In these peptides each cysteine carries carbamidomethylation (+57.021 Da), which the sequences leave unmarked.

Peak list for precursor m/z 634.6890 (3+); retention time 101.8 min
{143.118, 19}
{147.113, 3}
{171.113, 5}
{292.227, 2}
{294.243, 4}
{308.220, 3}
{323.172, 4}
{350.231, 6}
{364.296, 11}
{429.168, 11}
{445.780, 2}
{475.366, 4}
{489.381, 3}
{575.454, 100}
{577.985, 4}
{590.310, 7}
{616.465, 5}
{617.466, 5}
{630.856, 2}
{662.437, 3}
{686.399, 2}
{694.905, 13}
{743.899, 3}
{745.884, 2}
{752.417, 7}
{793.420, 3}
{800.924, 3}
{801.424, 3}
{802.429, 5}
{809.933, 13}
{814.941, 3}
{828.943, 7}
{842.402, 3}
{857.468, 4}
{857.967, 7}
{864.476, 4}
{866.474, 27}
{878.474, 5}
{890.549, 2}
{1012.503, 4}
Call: GLLDDLRNDLDRLFVK
Probability: 0.99
Elemental formula: C84H140N24O26
Species: Homo sapiens
Identified fragments: 866.474 y14²⁺, 143.118 a2, 809.933 y13²⁺, 694.905 y11²⁺, 752.417 y12²⁺, 857.967 y14-NH3²⁺, 828.943 b14²⁺, 878.474 b15²⁺, 171.113 b2, 577.985 y14³⁺, 1012.503 b9, 857.468 y14-H2O²⁺, 147.113 y1, 801.424 y13-NH3²⁺, 662.437 y5, 743.899 y12-NH3²⁺, 800.924 y13-H2O²⁺, 686.399 y11-NH3²⁺, 890.549 y7, 445.780 y7²⁺

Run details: The biological source of the sample is Homo sapiens. The digesting enzyme was trypsin. Ion dissociation was performed by HCD.